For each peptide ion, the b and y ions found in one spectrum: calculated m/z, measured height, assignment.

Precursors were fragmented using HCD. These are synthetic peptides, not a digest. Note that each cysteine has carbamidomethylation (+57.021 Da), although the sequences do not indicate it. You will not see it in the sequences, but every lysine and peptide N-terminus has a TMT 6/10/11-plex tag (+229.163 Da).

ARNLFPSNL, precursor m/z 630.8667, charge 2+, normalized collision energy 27
Ion at 132.102, int. 3 y1
Ion at 246.145, int. 21 y2
Ion at 301.207, int. 4 b1
Ion at 333.177, int. 4 y3
Ion at 342.721, int. 7 b4 2+
Ion at 416.256, int. 46 b5 2+
Ion at 430.230, int. 100 y4
Ion at 457.308, int. 5 b2
Ion at 464.782, int. 28 b6 2+
Ion at 508.298, int. 26 b7 2+
Ion at 565.319, int. 87 b8 2+
Ion at 571.351, int. 7 b3
Ion at 577.298, int. 11 y5
Ion at 684.435, int. 12 b4
Ion at 831.504, int. 61 b5
Ion at 960.526, int. 3 y8
Ion at 1015.589, int. 9 b7

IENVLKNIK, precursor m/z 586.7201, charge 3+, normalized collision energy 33
Ion at 343.254, int. 50 b1
Ion at 376.276, int. 100 y1
Ion at 472.297, int. 50 b2
Ion at 537.376, int. 50 y5 2+
Ion at 578.379, int. 100 b6 2+
Ion at 603.403, int. 50 y3
Ion at 635.400, int. 50 b7 2+
Ion at 643.932, int. 100 y7 2+
Ion at 691.942, int. 50 b8 2+
Ion at 708.453, int. 100 y8 2+

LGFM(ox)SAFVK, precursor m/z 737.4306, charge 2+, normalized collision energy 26
Ion at 343.254, int. 100 b1
Ion at 376.276, int. 100 y1
Ion at 475.344, int. 25 y2
Ion at 547.344, int. 25 b3
Ion at 622.413, int. 25 y3
Ion at 780.482, int. 25 y5
Ion at 1098.586, int. 25 b8
Ion at 1131.607, int. 50 y8

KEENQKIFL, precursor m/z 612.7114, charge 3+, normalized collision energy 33
Ion at 279.170, int. 36 y2
Ion at 294.218, int. 18 b1 2+
Ion at 358.739, int. 68 b2 2+
Ion at 423.260, int. 100 b3 2+
Ion at 480.282, int. 50 b4 2+
Ion at 544.311, int. 50 b5 2+
Ion at 587.428, int. 9 b1
Ion at 722.940, int. 41 b6 2+
Ion at 749.512, int. 36 y4
Ion at 779.482, int. 32 b7 2+
Ion at 845.513, int. 14 b3
Ion at 877.571, int. 18 y5
Ion at 991.614, int. 23 y6
Ion at 1120.656, int. 14 y7
Ion at 1249.699, int. 9 y8

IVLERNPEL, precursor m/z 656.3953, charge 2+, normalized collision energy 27
Ion at 343.254, int. 59 b1
Ion at 358.197, int. 28 y3
Ion at 420.779, int. 25 b5 2+
Ion at 442.323, int. 23 b2
Ion at 472.240, int. 8 y4
Ion at 477.800, int. 82 b6 2+
Ion at 526.327, int. 9 b7 2+
Ion at 555.407, int. 12 b3
Ion at 590.848, int. 100 b8 2+
Ion at 628.341, int. 24 y5
Ion at 684.449, int. 20 b4
Ion at 757.384, int. 7 y6
Ion at 840.550, int. 6 b5
Ion at 870.468, int. 13 y7
Ion at 954.593, int. 3 b6
Ion at 969.536, int. 30 y8

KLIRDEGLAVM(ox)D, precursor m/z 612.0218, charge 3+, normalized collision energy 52
Ion at 134.045, int. 27 y1
Ion at 281.080, int. 73 y2
Ion at 294.218, int. 62 b1 2+
Ion at 350.760, int. 100 b2 2+
Ion at 407.302, int. 65 b3 2+
Ion at 485.352, int. 31 b4 2+
Ion at 542.866, int. 58 b5 2+
Ion at 587.428, int. 46 b1
Ion at 607.387, int. 42 b6 2+
Ion at 635.898, int. 62 b7 2+
Ion at 692.440, int. 19 b8 2+
Ion at 700.512, int. 19 b2
Ion at 813.596, int. 15 b3
Ion at 1270.788, int. 19 b7

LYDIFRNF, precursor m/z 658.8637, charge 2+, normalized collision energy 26
Ion at 166.086, int. 3 y1
Ion at 280.129, int. 5 y2
Ion at 343.254, int. 17 b1
Ion at 436.230, int. 2 y3
Ion at 506.318, int. 5 b2
Ion at 519.303, int. 40 b6 2+
Ion at 576.324, int. 25 b7 2+
Ion at 583.299, int. 4 y4
Ion at 621.345, int. 100 b3
Ion at 696.383, int. 89 y5
Ion at 734.429, int. 24 b4
Ion at 811.410, int. 6 y6
Ion at 881.497, int. 14 b5
Ion at 974.473, int. 25 y7

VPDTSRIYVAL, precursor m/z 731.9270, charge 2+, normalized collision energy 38
Ion at 132.102, int. 3 y1
Ion at 203.139, int. 6 y2
Ion at 302.207, int. 1 y3
Ion at 329.239, int. 100 b1
Ion at 443.253, int. 14 b6 2+
Ion at 499.795, int. 3 b7 2+
Ion at 541.318, int. 24 b3
Ion at 581.327, int. 9 b8 2+
Ion at 630.861, int. 8 b9 2+
Ion at 642.366, int. 6 b4
Ion at 666.380, int. 9 b10 2+
Ion at 729.398, int. 2 b5
Ion at 734.456, int. 1 y6
Ion at 821.488, int. 2 y7
Ion at 922.536, int. 35 y8
Ion at 1037.563, int. 3 y9
Ion at 1134.615, int. 74 y10

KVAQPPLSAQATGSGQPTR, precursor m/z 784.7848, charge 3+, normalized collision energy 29
Ion at 373.219, int. 3 y3
Ion at 379.270, int. 3 b3 2+
Ion at 443.300, int. 74 b4 2+
Ion at 491.826, int. 16 b5 2+
Ion at 596.895, int. 25 b7 2+
Ion at 640.411, int. 18 b8 2+
Ion at 675.929, int. 15 b9 2+
Ion at 702.353, int. 15 y7
Ion at 734.381, int. 100 y15 2+
Ion at 739.958, int. 24 b10 2+
Ion at 757.534, int. 4 b3
Ion at 775.477, int. 25 b11 2+
Ion at 803.401, int. 19 y8
Ion at 826.001, int. 10 b12 2+
Ion at 874.438, int. 18 y9
Ion at 885.592, int. 44 b4
Ion at 926.538, int. 3 b15 2+
Ion at 990.568, int. 4 b16 2+
Ion at 1002.496, int. 16 y10
Ion at 1073.533, int. 9 y11
Ion at 1160.565, int. 17 y12
Ion at 1370.702, int. 13 y14
Ion at 1467.755, int. 17 y15

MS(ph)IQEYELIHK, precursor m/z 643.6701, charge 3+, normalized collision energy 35
Ion at 257.171, int. 88 y2 2+
Ion at 313.713, int. 14 y3 2+
Ion at 361.211, int. 6 b1
Ion at 370.255, int. 8 y4 2+
Ion at 376.276, int. 70 y1
Ion at 434.776, int. 3 y5 2+
Ion at 513.335, int. 100 y2
Ion at 516.308, int. 4 y6 2+
Ion at 528.209, int. 3 b2
Ion at 580.829, int. 1 y7 2+
Ion at 626.419, int. 26 y3
Ion at 641.293, int. 2 b3
Ion at 739.503, int. 10 y4
Ion at 769.352, int. 9 b4
Ion at 868.545, int. 5 y5
Ion at 898.394, int. 18 b5
Ion at 1031.609, int. 2 y6
Ion at 1061.458, int. 4 b6
Ion at 1190.500, int. 10 b7
Ion at 1303.584, int. 3 b8
Ion at 1416.668, int. 1 b9

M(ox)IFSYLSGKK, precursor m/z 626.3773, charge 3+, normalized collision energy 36
Ion at 367.270, int. 9 y2 2+
Ion at 376.276, int. 56 y1
Ion at 377.206, int. 41 b1
Ion at 395.781, int. 47 y3 2+
Ion at 439.297, int. 57 y4 2+
Ion at 490.290, int. 18 b2
Ion at 495.839, int. 36 y5 2+
Ion at 577.371, int. 50 y6 2+
Ion at 620.887, int. 57 y7 2+
Ion at 637.358, int. 9 b3
Ion at 694.421, int. 100 y8 2+
Ion at 724.390, int. 12 b4
Ion at 733.534, int. 5 y2
Ion at 750.963, int. 85 y9 2+
Ion at 790.555, int. 30 y3
Ion at 877.587, int. 66 y4
Ion at 887.453, int. 10 b5
Ion at 990.671, int. 26 y5
Ion at 1000.538, int. 5 b6
Ion at 1153.734, int. 12 y6
Ion at 1240.767, int. 18 y7
Ion at 1387.835, int. 9 y8
Ion at 1501.849, int. 34 b9